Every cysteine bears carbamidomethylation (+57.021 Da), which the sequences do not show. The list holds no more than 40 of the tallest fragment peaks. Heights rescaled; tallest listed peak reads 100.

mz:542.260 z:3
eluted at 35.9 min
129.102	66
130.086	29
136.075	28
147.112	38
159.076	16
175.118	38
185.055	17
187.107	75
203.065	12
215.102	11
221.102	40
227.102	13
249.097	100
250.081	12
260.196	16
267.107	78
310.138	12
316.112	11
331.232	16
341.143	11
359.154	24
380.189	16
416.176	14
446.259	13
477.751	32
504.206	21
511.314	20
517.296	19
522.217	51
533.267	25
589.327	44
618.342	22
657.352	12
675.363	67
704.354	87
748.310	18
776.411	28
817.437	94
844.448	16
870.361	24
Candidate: DDKYPETTGTADAIK
ID confidence: near certain, 99%
Chemical formula: C69H109N17O28 | Theoretical neutral mass: 1623.7628 Da | Share of listed intensity explained: 40% | Observed mass: 1623.758 Da
Ions assigned: 129.102 -> y1-H2O, 130.086 -> y1-NH3, 136.075 -> imm Y, 147.112 -> y1, 203.065 -> a2, 260.196 -> y2, 310.138 -> b5(2+), 331.232 -> y3, 341.143 -> b3-H2O, 359.154 -> b3, 416.176 -> b7-H2O(2+), 446.259 -> y4, 504.206 -> b4-H2O, 517.296 -> y5, 522.217 -> b4, 618.342 -> y6, 657.352 -> y7-H2O, 675.363 -> y7, 748.310 -> b6, 776.411 -> y8
Probably co-isolated: EHIDSVLDR/2 at m/z 542.28, with 175.118 -> y1, 267.107 -> b2, 380.189 -> b3, 589.327 -> y5, 704.354 -> y6, 817.437 -> y7

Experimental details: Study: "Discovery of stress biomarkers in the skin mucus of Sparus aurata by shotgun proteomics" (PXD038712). Derived from Sparus aurata. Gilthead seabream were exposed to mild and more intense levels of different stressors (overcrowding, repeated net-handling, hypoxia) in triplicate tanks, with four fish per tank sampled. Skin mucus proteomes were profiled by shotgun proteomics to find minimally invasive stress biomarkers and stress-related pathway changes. Experimental condition: material: skin mucus; treatment: hypoxia. The proteins underwent trypsin digestion. MS instrument: Q Exactive.